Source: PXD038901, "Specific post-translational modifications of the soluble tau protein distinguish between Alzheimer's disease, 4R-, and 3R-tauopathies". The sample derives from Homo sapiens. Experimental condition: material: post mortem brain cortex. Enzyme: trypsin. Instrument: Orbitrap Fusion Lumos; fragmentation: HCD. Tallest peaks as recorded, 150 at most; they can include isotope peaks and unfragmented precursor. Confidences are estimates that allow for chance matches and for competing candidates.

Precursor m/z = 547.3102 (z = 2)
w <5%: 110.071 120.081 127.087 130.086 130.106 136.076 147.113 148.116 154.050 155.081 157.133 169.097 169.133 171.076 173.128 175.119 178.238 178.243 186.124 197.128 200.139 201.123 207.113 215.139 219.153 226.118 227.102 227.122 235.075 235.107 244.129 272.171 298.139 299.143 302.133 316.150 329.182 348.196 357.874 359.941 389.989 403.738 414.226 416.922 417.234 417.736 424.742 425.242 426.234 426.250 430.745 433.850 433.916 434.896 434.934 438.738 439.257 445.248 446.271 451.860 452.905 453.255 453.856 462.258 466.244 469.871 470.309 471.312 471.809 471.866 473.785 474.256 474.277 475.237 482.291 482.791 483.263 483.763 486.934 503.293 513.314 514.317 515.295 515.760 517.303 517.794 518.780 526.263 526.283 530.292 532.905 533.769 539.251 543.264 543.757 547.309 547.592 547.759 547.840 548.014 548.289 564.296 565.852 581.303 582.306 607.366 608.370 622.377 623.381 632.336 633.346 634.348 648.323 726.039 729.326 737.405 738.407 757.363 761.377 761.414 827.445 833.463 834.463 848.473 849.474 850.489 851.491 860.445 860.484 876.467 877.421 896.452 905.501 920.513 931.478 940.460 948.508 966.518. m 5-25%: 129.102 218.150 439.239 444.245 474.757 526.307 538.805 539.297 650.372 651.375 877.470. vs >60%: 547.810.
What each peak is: y1 147.113, y2 218.150, y4 444.245, y5 581.303, y6 737.405, y7 850.489, y8²⁺ 482.291, b2 244.129, b4 513.314, b5 650.372, b7 876.467, b7²⁺ 438.738, b8²⁺ 474.256, y1-H2O 129.102, y1-NH3 130.086, y2-H2O 200.139, y2-NH3 201.123, y3-H2O 329.182, y4-H2O 426.234, y7-NH3 833.463, y7-NH3²⁺ 417.234, b2-H2O 226.118, b5-NH3 633.346, a5 622.377, a7 848.473, precursor²⁺ 547.309, PEA internal 298.139, H immonium 110.071, y1-H2O 13C 130.106, y1 13C 148.116, y2 13C 219.153, b2-H2O 13C 227.122, PEA internal 13C 299.143, y4 13C 445.248
Candidate sequences: {"(carb)-SLLRHPEAK": "strong"}
PTMs: carbamylation on the N-terminus | Formula: C47H80N16O14 | Calculated mass: 1092.6040 Da | Error: +1.7 ppm | Matched intensity: 21% | Backbone bonds with an ion: 7 of 8 | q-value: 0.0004 | From protein: 2-oxoglutarate dehydrogenase-like, mitochondrial (OGDHL, Q9ULD0) | Taxon: Homo sapiens | Observed mass: 1092.606 Da